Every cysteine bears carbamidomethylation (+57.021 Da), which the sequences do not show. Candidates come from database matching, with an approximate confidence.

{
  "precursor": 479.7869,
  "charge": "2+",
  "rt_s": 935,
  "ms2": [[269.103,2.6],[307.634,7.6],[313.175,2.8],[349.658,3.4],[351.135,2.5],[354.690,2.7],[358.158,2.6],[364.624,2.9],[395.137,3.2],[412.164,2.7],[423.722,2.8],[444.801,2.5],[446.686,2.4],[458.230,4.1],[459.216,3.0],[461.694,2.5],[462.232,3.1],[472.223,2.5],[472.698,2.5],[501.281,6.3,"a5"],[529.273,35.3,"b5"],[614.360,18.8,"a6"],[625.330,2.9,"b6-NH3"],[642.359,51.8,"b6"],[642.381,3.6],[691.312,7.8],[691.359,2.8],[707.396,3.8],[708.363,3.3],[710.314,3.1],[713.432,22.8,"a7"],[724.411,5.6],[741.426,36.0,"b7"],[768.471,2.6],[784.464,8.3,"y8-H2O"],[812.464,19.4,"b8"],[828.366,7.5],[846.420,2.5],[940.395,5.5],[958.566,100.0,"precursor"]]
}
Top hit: RAETALVAK
Conf.: very high
Other candidates: -
Formula: C41H75N13O13
Monoisotopic mass: 957.5607 Da
Explained intensity: 74%
Bonds covered: 4 of 8
Species: Caulobacter vibrioides
Stretches of unproven order: R1-A5

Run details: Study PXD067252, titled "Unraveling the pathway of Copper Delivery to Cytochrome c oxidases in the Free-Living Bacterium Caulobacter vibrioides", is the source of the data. Organism: Caulobacter vibrioides NA1000. Recorded for this sample: strain: NA1000; material: whole cells. The peptides result from digestion with trypsin. The peptides were measured on timsTOF Pro.